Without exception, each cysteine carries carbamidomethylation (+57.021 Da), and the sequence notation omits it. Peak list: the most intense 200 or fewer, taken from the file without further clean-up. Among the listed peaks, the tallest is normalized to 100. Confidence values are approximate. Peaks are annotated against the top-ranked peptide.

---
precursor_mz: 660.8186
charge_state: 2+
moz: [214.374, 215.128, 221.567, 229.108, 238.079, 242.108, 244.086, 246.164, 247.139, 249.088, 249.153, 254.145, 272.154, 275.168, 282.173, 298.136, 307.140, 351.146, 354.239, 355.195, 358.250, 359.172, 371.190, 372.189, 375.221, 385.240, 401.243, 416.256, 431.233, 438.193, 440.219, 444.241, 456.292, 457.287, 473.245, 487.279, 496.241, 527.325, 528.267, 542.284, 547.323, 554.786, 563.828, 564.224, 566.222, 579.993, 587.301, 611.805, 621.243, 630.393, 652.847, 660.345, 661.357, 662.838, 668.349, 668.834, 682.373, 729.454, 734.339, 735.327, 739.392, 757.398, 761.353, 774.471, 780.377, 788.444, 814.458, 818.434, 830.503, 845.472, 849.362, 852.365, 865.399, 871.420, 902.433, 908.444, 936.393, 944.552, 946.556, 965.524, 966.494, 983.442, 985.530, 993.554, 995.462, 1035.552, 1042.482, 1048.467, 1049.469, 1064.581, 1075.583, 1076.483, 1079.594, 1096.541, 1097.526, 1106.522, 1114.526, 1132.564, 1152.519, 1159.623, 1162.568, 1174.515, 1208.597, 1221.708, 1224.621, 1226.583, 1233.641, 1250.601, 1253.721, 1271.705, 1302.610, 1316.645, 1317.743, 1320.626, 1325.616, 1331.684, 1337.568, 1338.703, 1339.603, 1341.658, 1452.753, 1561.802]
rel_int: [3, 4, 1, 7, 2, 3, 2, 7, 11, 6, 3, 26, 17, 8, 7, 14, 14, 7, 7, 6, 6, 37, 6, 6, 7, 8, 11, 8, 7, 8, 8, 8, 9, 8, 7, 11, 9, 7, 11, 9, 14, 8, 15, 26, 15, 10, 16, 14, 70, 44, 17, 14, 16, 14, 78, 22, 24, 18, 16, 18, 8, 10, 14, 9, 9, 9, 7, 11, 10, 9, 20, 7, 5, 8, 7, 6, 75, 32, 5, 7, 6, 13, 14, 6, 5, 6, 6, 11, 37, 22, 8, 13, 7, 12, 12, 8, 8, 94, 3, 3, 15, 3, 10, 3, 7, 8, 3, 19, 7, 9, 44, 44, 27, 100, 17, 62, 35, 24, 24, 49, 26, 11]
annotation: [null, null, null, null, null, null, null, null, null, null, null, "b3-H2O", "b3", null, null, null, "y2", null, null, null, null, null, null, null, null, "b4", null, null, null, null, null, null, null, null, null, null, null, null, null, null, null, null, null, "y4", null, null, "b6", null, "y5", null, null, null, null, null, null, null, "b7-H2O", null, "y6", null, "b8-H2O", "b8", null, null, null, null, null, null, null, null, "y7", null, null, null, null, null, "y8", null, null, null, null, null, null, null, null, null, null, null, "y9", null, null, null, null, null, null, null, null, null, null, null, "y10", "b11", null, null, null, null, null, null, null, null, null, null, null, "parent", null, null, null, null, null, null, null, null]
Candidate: ASLLSDLGPCCK - 0.99
Mods: only the fixed ones
Calculated monoisotopic mass: 1319.6214 Da
Error: +1.0 ppm
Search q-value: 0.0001
Precursor neutral mass: 1319.623 Da
Order taken from the database: A1-S2, P9-C10

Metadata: Sampled organism(s): Mus musculus. Protein cleavage by trypsin. MS/MS acquired on timsTOF Pro 2. These are deconvoluted peaks, so an ion of higher charge, the precursor included, can appear at its 1+ m/z.